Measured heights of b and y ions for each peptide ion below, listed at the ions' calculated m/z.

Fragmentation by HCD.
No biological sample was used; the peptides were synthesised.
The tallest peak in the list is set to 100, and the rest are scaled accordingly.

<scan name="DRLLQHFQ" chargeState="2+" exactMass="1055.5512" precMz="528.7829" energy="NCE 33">
<mz>147.076 272.135 294.145 313.685 382.214 385.219 431.204 455.748 471.269 498.303 559.262 626.362 672.346 763.421 785.430 910.489</mz>
<ab>35 5 50 3 100 3 16 30 18 11 2 60 2 44 2 5</ab>
<label>"y(1)" "b(2)" "y(2)" "b(5)++" "b(6)++" "b(3)" "y(3)" "b(7)++" "y(7)++" "b(4)" "y(4)" "b(5)" "y(5)" "b(6)" "y(6)" "b(7)"</label>
</scan>

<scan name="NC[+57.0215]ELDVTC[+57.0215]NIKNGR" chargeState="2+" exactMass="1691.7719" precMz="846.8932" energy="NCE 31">
<mz>175.119 232.140 275.081 346.183 404.123 474.278 517.208 632.234 645.335 701.405 709.856 731.303 789.872 861.436 962.484 1061.552 1176.579 1289.663 1418.706 1461.646</mz>
<ab>3 17 74 31 74 31 14 34 14 11 17 6 29 34 100 54 80 49 29 6</ab>
<label>"y(1)" "y(2)" "b(2)" "y(3)" "b(3)" "y(4)" "b(4)" "b(5)" "y(11)++" "y(6)" "y(12)++" "b(6)" "y(13)++" "y(7)" "y(8)" "y(9)" "y(10)" "y(11)" "y(12)" "b(12)"</label>
</scan>

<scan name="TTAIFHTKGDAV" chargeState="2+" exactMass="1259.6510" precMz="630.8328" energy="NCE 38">
<mz>118.086 189.123 203.103 274.140 364.190 387.224 437.725 489.267 494.267 529.785 572.293 590.314 671.351 727.373 874.442 987.526 1058.563 1072.542</mz>
<ab>20 22 61 76 20 17 20 93 5 5 22 100 7 95 73 17 22 5</ab>
<label>"y(1)" "y(2)" "b(2)" "b(3)" "y(7)++" "b(4)" "y(8)++" "y(5)" "y(9)++" "y(10)++" "b(11)++" "y(6)" "b(6)" "y(7)" "y(8)" "y(9)" "y(10)" "b(10)"</label>
</scan>

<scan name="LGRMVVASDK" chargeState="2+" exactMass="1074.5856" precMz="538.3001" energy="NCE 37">
<mz>147.113 171.113 262.140 327.214 328.699 349.172 364.218 420.209 458.254 481.758 519.277 557.323 618.346 656.391 727.428 749.386 814.460 929.487 962.509</mz>
<ab>92 8 55 18 2 45 2 32 12 2 13 43 5 63 58 7 33 100 2</ab>
<label>"y(1)" "b(2)" "y(2)" "b(3)" "b(6)++" "y(3)" "b(7)++" "y(4)" "b(4)" "y(9)++" "y(5)" "b(5)" "y(6)" "b(6)" "b(7)" "y(7)" "b(8)" "b(9)" "y(9)"</label>
</scan>

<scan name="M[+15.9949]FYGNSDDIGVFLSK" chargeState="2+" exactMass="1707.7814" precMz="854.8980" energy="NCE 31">
<mz>147.113 234.145 295.111 347.229 458.174 494.297 515.196 593.366 629.239 650.387 707.846 763.471 878.498 946.325 993.525 1059.409 1080.557 1116.430 1194.600 1215.499 1251.622 1414.685 1561.753</mz>
<ab>14 65 90 38 97 100 5 15 5 73 3 33 23 4 19 1 33 4 18 3 74 45 4</ab>
<label>"y(1)" "y(2)" "b(2)" "y(3)" "b(3)" "y(4)" "b(4)" "y(5)" "b(5)" "y(6)" "y(13)++" "y(7)" "y(8)" "b(8)" "y(9)" "b(9)" "y(10)" "b(10)" "y(11)" "b(11)" "y(12)" "y(13)" "y(14)"</label>
</scan>

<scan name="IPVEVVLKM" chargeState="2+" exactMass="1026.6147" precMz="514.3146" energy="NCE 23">
<mz>150.058 211.144 278.153 310.213 391.237 409.246 439.255 439.789 457.773 490.306 538.324 589.374 637.392 718.417 750.476 817.485 878.571 914.538</mz>
<ab>11 9 7 3 2 2 4 11 100 3 3 4 13 8 18 20 8 23</ab>
<label>"y(1)" "b(2)" "y(2)" "b(3)" "y(3)" "y(7)++" "b(4)" "b(8)++" "y(8)++" "y(4)" "b(5)" "y(5)" "b(6)" "y(6)" "b(7)" "y(7)" "b(8)" "y(8)"</label>
</scan>

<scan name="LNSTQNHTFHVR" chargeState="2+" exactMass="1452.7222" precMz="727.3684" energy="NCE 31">
<mz>175.119 228.134 274.187 315.166 411.246 455.736 519.765 558.315 570.289 613.805 659.362 670.826 795.374 796.421 910.464 1038.523 1139.570 1180.549 1226.603 1340.645</mz>
<ab>69 56 32 16 54 14 14 69 35 64 100 68 14 88 82 53 32 15 48 8</ab>
<label>"y(1)" "b(2)" "y(2)" "b(3)" "y(3)" "y(7)++" "y(8)++" "y(4)" "y(9)++" "y(10)++" "y(5)" "y(11)++" "b(7)" "y(6)" "y(7)" "y(8)" "y(9)" "b(10)" "y(10)" "y(11)"</label>
</scan>

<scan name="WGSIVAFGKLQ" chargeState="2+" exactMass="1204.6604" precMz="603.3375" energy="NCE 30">
<mz>147.076 244.108 260.160 331.140 388.255 444.224 445.277 543.293 592.345 614.330 663.382 761.398 762.451 875.535 962.567 1019.588 1059.599</mz>
<ab>16 33 14 65 14 12 52 9 58 5 100 4 87 14 14 24 7</ab>
<label>"y(1)" "b(2)" "y(2)" "b(3)" "y(3)" "b(4)" "y(4)" "b(5)" "y(5)" "b(6)" "y(6)" "b(7)" "y(7)" "y(8)" "y(9)" "y(10)" "b(10)"</label>
</scan>

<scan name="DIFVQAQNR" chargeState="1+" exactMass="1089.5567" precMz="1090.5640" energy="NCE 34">
<mz>175.119 229.118 289.162 376.187 417.220 475.255 488.258 603.314 616.316 674.351 715.385 802.409 862.453 916.452 975.537</mz>
<ab>50 30 13 99 10 42 18 11 9 22 8 3 6 2 100</ab>
<label>"y(1)" "b(2)" "y(2)" "b(3)" "y(3)" "b(4)" "y(4)" "b(5)" "y(5)" "b(6)" "y(6)" "b(7)" "y(7)" "b(8)" "y(8)"</label>
</scan>

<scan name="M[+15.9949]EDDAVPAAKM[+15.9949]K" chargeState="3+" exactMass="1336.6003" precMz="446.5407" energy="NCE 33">
<mz>147.113 277.085 282.662 294.148 331.189 380.723 392.112 416.241 422.243 493.280 507.139 564.317 578.176 661.370 677.245 760.439</mz>
<ab>3 14 2 16 100 5 8 1 8 20 30 29 41 80 4 1</ab>
<label>"y(1)" "b(2)" "y(5)++" "y(2)" "y(6)++" "y(7)++" "b(3)" "y(8)++" "y(3)" "y(4)" "b(4)" "y(5)" "b(5)" "y(6)" "b(6)" "y(7)"</label>
</scan>